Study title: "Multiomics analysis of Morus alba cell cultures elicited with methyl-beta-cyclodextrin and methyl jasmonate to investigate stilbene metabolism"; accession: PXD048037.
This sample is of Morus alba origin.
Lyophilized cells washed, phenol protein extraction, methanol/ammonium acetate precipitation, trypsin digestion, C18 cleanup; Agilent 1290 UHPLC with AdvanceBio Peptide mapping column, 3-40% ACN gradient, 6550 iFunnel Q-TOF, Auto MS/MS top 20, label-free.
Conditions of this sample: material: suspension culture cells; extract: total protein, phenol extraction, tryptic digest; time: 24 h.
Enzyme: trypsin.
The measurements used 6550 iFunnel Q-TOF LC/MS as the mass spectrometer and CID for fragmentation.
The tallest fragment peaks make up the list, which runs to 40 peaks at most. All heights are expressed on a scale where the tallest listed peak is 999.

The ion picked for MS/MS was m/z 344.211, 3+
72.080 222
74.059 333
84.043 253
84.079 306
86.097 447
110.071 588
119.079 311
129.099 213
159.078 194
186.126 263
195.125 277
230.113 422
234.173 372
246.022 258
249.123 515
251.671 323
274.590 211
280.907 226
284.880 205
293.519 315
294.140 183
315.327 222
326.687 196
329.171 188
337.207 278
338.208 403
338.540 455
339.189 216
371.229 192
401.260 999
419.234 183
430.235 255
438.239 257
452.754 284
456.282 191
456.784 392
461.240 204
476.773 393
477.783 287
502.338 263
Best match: TQVTVINKK, probability 50%
Identified fragments:
401.260: y7++
338.540: parent-NH3+++
86.097: Imm-L/I
230.113: b2
338.208: parent-H2O+++
456.784: y8-NH3++
74.059: y1++
251.671: y4++
84.079: Imm-K-NH3
502.338: y4
430.235: b4
72.080: Imm-V
456.282: y8-H2O++